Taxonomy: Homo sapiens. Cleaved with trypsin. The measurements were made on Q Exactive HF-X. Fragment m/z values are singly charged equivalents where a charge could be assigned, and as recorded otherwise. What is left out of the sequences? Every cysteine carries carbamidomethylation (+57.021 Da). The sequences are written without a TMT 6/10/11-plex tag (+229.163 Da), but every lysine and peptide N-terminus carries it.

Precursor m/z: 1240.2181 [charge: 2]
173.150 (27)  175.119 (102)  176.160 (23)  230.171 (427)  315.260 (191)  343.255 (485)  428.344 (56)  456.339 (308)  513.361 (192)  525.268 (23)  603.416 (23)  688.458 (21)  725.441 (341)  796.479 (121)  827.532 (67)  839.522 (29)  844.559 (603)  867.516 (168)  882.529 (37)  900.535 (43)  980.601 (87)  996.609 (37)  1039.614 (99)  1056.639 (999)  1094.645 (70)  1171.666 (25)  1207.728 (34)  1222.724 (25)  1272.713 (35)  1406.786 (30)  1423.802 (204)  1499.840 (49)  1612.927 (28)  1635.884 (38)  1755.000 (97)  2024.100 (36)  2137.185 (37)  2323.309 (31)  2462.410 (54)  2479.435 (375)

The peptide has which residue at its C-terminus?
Arginine (R)

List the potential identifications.
LLGPDAAINLTDPDGALAKR
P(correct): 0.99

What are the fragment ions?
175.119 (y1); 603.416 (y3); 844.559 (y6); 1056.639 (y8); 1171.666 (y9); 1272.713 (y10); 1499.840 (y12); 1612.927 (y13); 1755.000 (y15); 2024.100 (y18); 2137.185 (y19); 343.255 (b1); 456.339 (b2); 513.361 (b3); 725.441 (b5); 796.479 (b6); 867.516 (b7); 980.601 (b8); 1094.645 (b9); 1207.728 (b10); 1423.802 (b12); 1635.884 (b14); 827.532 (y6-NH3); 1039.614 (y8-NH3); 1406.786 (b12-NH3); 315.260 (a1); 428.344 (a2); 839.522 (a7); 2479.435 (parent); 525.268 (int PDGALA); 230.171 (tag ion)

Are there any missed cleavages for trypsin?
Missed sites: 1, after K19.

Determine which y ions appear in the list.
y1, y3, y6, y8, y9, y10, y12, y13, y15, y18 and y19.